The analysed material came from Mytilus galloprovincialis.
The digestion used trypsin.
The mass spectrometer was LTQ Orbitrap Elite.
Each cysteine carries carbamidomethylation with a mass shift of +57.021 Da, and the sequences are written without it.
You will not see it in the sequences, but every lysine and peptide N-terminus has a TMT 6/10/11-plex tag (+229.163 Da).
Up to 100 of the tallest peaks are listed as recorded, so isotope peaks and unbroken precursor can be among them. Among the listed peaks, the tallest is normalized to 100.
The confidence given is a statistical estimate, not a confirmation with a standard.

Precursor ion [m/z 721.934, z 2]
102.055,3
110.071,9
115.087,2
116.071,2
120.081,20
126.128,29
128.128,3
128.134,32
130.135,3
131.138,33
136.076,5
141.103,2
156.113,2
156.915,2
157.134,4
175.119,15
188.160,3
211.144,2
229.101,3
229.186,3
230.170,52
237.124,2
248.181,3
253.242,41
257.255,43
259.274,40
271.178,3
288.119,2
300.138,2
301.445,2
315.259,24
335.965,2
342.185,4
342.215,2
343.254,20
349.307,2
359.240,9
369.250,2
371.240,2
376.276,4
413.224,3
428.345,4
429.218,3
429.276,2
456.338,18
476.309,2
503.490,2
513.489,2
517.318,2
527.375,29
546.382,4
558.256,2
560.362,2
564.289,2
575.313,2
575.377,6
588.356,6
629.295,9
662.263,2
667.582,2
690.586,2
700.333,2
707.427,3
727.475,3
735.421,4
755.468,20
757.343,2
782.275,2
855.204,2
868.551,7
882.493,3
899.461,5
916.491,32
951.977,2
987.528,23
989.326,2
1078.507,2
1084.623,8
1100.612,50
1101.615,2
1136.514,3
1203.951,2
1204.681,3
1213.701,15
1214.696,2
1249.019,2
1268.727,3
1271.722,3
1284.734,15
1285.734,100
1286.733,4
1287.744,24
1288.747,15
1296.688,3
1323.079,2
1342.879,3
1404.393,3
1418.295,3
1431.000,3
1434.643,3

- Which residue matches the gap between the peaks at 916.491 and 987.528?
  It works out to 71.037, which fits alanine (A) (residue mass 71.037).

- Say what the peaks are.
  175.119 y1+ +R
359.240 y3+ +AI
575.313 y5+ +SE
916.491 y8+ +PML
987.528 y9+ +A
1100.612 y10+ +L
343.254 b1+ +I
456.338 b2+ +L
527.375 b3+ +A
755.468 b5+ +PM
868.551 b6+ +L
1084.623 b8+ +SE
271.178 y2-NH3+
342.215 y3-NH3+
899.461 y8-NH3+
315.259 a1+
428.345 a2+
727.475 a5+
288.119 int. SEA
300.138 int. APM
342.185 int. PML
413.224 int. LAPM
429.218 int. PMLS
558.256 int. PMLSE
629.295 int. PMLSEA
102.055 imm. E
230.170 tag ion
126.128 reporter
128.128 reporter
128.134 reporter
130.135 reporter
131.138 reporter
1101.615 y10+ isotope

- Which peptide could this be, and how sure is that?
  ILAPMLSEAIR, firm, 99%

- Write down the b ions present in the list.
  b1, b2, b3, b5, b6 and b8.